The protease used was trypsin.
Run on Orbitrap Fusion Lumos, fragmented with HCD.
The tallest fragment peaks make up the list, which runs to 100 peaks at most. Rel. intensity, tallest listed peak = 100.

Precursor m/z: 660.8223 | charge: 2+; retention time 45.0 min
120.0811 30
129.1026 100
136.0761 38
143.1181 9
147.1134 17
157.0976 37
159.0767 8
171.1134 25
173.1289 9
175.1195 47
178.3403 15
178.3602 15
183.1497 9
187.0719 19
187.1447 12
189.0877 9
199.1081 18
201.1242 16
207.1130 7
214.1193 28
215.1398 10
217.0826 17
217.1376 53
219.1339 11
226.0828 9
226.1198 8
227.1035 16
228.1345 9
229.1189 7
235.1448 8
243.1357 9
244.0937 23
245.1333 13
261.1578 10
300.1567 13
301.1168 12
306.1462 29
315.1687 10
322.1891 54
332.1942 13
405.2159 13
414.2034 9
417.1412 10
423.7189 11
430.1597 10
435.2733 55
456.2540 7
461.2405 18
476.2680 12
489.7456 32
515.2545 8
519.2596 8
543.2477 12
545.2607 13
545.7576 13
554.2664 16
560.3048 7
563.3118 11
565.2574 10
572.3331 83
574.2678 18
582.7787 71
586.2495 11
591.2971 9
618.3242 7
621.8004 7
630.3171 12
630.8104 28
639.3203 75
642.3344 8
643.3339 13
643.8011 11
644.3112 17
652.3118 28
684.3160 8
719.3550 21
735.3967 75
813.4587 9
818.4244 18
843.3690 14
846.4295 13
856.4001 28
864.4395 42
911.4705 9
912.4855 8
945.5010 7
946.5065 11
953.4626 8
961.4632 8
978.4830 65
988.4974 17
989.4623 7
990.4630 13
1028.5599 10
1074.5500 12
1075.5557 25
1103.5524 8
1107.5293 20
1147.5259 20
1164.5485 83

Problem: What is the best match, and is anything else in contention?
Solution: [Carbamyl]-LGENEYHLFR [probable]

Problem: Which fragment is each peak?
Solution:
mz,ion
120.0811,imm(F)
129.1026,a1
136.0761,imm(Y)
157.0976,b1
159.0767,internal-GE-CO
175.1195,y1
187.0719,internal-GE
214.1193,b2
226.0828,internal-EN-H2O
244.0937,internal-EN
301.1168,internal-GEN
315.1687,a3
322.1891,y2
423.7189,y6-H2O++
430.1597,internal-GENE
435.2733,y3
489.7456,y7++
545.2607,y8-H2O++
545.7576,y8-NH3++
554.2664,y8++
565.2574,b9-NH3++
572.3331,y4
574.2678,y9-NH3++
582.7787,y9++
586.2495,b5
652.3118,precursor-NH3++
735.3967,y5
846.4295,y6-H2O
864.4395,y6
961.4632,y7-NH3
978.4830,y7
1107.5293,y8
1147.5259,y9-NH3
1164.5485,y9

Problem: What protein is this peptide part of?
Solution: 10 kDa chaperonin, mitochondrial (CPN10, P34893), residues 78 to 87 (other genes whose proteins hold it: 2).

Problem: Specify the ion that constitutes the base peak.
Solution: Ion a1 is the peak at m/z 129.1026: the first residue (L), charge 1+, minus CO.

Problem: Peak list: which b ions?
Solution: b1, b2 and b5.

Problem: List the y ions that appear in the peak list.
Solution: y1, y2, y3, y4, y5, y6, y7, y8 and y9.